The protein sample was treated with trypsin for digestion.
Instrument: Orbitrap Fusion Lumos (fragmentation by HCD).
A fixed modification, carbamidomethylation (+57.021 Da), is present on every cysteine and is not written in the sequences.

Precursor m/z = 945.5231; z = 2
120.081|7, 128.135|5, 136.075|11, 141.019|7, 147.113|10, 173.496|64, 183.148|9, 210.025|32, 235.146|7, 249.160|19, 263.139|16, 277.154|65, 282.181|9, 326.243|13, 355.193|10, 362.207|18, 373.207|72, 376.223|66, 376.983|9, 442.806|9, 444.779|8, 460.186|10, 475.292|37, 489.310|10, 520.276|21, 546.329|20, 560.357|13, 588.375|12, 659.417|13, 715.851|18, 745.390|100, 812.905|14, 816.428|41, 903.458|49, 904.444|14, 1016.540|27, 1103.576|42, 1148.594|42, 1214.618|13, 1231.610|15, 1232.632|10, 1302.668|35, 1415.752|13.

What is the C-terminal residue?
K = lysine.

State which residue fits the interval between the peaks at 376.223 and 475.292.
The separation is 99.069, consistent with valine (V) at residue mass 99.068.

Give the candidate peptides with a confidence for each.
IYVVLAQSISAPQFPEK
ID confidence: 99%

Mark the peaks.
147.11 (y1 +K) | 373.21 (y3 +PE) | 520.28 (y4 +F) | 745.39 (y6 +PQ) | 816.43 (y7 +A) | 903.46 (y8 +S) | 1016.54 (y9 +I) | 1103.58 (y10 +S) | 1302.67 (y12 +AQ) | 1415.75 (y13 +L) | 277.15 (b2 +IY) | 376.22 (b3 +V) | 475.29 (b4 +V) | 588.38 (b5 +L) | 659.42 (b6 +A) | 355.19 (y3-18) | 249.16 (a2) | 235.15 (internal YV-28) | 263.14 (internal YV) | 362.21 (internal YVV) | 120.08 (imm. F) | 136.08 (imm. Y)

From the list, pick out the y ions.
y1, y3, y4, y6, y7, y8, y9, y10, y12 and y13.

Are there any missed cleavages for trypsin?
None.

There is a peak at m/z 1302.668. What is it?
m/z 1302.668 is y12: the last 12 residues (AQSISAPQFPEK), charge 1+.